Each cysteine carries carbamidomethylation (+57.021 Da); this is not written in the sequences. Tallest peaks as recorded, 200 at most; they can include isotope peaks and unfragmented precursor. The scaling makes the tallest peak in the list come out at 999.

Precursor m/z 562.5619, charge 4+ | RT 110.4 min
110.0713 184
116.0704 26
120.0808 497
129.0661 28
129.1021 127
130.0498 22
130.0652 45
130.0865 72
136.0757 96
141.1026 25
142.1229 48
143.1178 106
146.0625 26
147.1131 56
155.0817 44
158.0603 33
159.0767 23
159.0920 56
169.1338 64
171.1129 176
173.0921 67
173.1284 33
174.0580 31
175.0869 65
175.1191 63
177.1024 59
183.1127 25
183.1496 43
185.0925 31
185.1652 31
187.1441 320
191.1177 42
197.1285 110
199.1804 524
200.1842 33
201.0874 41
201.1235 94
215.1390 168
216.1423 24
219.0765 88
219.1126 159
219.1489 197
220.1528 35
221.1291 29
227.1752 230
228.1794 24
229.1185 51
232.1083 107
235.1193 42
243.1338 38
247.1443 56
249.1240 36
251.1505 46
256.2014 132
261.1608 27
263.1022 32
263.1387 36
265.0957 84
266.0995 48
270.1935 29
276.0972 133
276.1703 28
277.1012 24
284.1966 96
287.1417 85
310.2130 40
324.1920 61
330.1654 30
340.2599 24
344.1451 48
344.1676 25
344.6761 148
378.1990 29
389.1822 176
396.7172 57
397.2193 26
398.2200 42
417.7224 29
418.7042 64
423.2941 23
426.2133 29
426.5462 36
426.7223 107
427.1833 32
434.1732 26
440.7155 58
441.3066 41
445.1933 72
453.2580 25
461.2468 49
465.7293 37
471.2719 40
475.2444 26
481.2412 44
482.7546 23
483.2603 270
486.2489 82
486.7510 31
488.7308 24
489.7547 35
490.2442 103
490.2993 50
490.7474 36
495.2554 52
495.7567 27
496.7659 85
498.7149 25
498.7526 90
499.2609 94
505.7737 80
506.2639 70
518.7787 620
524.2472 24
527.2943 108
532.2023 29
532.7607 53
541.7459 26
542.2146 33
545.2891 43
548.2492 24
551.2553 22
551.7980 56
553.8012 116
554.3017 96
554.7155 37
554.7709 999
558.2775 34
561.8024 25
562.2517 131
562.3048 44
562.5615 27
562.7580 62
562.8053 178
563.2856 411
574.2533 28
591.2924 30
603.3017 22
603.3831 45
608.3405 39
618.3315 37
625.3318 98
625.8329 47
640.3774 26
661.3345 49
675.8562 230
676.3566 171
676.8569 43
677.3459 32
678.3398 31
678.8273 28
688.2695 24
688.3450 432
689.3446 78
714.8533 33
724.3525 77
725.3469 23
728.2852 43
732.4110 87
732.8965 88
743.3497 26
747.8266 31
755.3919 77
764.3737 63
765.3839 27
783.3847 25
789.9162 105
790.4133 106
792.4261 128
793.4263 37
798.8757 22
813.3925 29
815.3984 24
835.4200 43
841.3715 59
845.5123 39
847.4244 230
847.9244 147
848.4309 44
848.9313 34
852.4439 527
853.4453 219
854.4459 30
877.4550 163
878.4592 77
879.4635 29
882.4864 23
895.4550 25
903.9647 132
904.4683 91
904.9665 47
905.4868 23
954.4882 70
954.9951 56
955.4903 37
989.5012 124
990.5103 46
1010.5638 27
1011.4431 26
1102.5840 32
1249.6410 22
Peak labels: 147.1131 (y(1)), 618.3315 (y(6)), 755.3919 (y(7)), 378.1990 (y(7) 2+), 852.4439 (y(8)), 426.7223 (y(8) 2+), 989.5012 (y(9)), 495.2554 (y(9) 2+), 1102.5840 (y(10)), 551.7980 (y(10) 2+), 625.3318 (y(11) 2+), 675.8562 (y(12) 2+), 789.9162 (y(14) 2+), 847.4244 (y(15) 2+), 903.9647 (y(16) 2+), 954.4882 (y(17) 2+), 227.1752 (b(2)), 340.2599 (b(3)), 441.3066 (b(4)), 129.1021 (y(1)-H2O), 130.0865 (y(1)-NH3), 835.4200 (y(8)-NH3), 417.7224 (y(8)-H2O 2+), 486.2489 (y(9)-H2O 2+), 895.4550 (y(16)-NH3 2+), 423.2941 (b(4)-H2O), 199.1804 (a(2)), 562.5615 (p 4+), 330.1654 (TLD internal), 344.1451 (LDD internal), 398.2200 (FLH internal), 445.1933 (TLDD internal), 110.0713 (imm H), 120.0808 (imm F), 200.1842 (a(2) isotope), 228.1794 (b(2) isotope), 486.7510 (y(9)-H2O 2+ isotope), 495.7567 (y(9) 2+ isotope), 625.8329 (y(11) 2+ isotope), 676.3566 (y(12) 2+ isotope), 676.8569 (y(12) 2+ 2nd isotope), 790.4133 (y(14) 2+ isotope), 847.9244 (y(15) 2+ isotope), 848.4309 (y(15) 2+ 2nd isotope), 848.9313 (y(15) 2+ 3rd isotope), 853.4453 (y(8) isotope), 854.4459 (y(8) 2nd isotope), 904.4683 (y(16) 2+ isotope), 904.9665 (y(16) 2+ 2nd isotope), 954.9951 (y(17) 2+ isotope), 955.4903 (y(17) 2+ 2nd isotope), 990.5103 (y(9) isotope)
Candidate: IILTLDDITFLHPHGGNSRK
Estimated probability: 99%
Calculated mass: 2246.2172 Da | Precursor mass error: +0.6 ppm | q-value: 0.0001 | Source protein: Retinal guanylyl cyclase 1 (GUCY2D, P55203) | Organism: Bos taurus | Observed mass: 2246.218 Da

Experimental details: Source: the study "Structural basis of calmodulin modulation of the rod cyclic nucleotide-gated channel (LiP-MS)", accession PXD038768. Organism of origin: Bos taurus. Digestion of the proteins employed trypsin. Note that the data were acquired on Orbitrap Exploris 480 with HCD fragmentation.